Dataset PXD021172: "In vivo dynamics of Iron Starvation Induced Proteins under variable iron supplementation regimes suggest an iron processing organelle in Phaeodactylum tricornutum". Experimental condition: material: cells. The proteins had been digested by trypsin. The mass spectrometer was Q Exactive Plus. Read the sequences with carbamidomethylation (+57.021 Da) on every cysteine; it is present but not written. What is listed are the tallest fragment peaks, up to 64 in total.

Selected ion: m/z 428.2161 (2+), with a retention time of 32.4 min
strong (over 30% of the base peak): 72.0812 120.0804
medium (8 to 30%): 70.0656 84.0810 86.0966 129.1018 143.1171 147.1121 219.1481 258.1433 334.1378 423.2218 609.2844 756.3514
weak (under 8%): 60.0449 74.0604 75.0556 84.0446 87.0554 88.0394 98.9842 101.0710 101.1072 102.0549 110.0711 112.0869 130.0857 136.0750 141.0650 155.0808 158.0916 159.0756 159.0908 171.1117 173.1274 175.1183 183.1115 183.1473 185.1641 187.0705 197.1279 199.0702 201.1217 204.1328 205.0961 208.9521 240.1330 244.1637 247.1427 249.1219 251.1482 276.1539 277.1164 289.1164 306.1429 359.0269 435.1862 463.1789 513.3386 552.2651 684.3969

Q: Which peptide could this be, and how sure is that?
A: VFGEFEK 99%

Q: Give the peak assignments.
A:
72.0812,imm(V)
84.0446,imm(E-H2O)
84.0810,imm(K-NH3)
101.1072,imm(K)
102.0549,imm(E)
120.0804,imm(F)
129.1018,y1-H2O
130.0857,y1-NH3
147.1121,y1
159.0756,int GE-CO
187.0705,int GE
205.0961,int FG
219.1481,a2
247.1427,b2
249.1219,int EF-CO
258.1433,y2-H2O
276.1539,y2
277.1164,int EF
334.1378,int FGE
423.2218,y3
463.1789,int GEFE
552.2651,y4
609.2844,y5
756.3514,y6